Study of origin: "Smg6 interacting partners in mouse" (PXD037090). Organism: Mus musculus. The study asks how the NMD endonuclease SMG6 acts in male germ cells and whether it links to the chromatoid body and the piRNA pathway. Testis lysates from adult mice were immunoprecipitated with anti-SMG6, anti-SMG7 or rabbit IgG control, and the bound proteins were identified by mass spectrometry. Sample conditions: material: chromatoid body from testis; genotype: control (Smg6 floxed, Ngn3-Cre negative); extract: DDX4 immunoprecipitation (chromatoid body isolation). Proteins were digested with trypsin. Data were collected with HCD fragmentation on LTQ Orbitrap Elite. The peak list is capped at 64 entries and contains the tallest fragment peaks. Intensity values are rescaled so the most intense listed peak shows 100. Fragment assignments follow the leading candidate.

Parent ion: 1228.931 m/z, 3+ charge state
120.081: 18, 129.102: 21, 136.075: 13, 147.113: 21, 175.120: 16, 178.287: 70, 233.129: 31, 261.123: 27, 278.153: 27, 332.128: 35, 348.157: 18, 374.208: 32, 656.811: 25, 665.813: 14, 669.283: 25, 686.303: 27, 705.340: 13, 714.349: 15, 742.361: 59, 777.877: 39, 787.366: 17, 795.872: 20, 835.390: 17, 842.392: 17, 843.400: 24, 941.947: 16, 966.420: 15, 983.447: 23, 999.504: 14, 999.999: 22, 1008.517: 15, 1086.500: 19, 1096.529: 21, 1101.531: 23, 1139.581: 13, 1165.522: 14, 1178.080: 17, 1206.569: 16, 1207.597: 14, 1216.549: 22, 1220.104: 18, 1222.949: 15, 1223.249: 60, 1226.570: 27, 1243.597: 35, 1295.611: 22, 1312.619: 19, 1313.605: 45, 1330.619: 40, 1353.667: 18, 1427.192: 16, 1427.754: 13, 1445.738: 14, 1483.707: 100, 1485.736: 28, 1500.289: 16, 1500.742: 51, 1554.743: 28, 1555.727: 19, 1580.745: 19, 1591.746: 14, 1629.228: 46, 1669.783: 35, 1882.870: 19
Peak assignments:
y1 +K: 147.113
y2 +M: 278.153
y7: 842.392
y9 +KM: 1101.531
y10 +D: 1216.549
y13 +PGI: 1483.707
y13(2+): 742.361
y14 +A: 1554.743
y14(2+): 777.877
y15 +D: 1669.783
y15(2+): 835.390
y17 +NV: 1882.870
y17(2+): 941.947
y21(2+): 1178.080
b5: 686.303
b8 +PEA: 983.447
b9 +L: 1096.529
b10 +F: 1243.597
b11 +S: 1330.619
b11(2+): 665.813
b12(2+) +P: 714.349
b13(2+) +Y: 795.872
b17(2+): 1008.517
y1-H2O: 129.102
y2-NH3: 261.123
y3-NH3: 374.208
b5-NH3: 669.283
b8-NH3: 966.420
b10-NH3: 1226.570
b11-H2O: 1312.619
b11-NH3: 1313.605
b11-H2O(2+): 656.811
b12-H2O(2+): 705.340
b13-NH3(2+): 787.366
b14-H2O(2+): 843.400
b17-H2O(2+): 999.504
b17-NH3(2+): 999.999
precursor-H2O(3+): 1222.949
precursor-NH3(3+): 1223.249
internal-SPY: 348.157
F immonium: 120.081
Y immonium: 136.075
Candidates:
1) QLFHC(cam)PEALFSPYLVNVDAPGIDKMC(cam)FGSIMK - 0.99
PTMs: carbamidomethylation on C5 and carbamidomethylation on C26 | Elemental formula: C167H254N40O46S4 | Explained intensity: 68% | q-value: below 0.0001 | Taxon: Mus musculus | Observed mass: 3683.771 Da | Order taken from the database: Q1-C5, P6-A8, L14-V15, N16-V17, P20-I22, K24-M25, C26-I30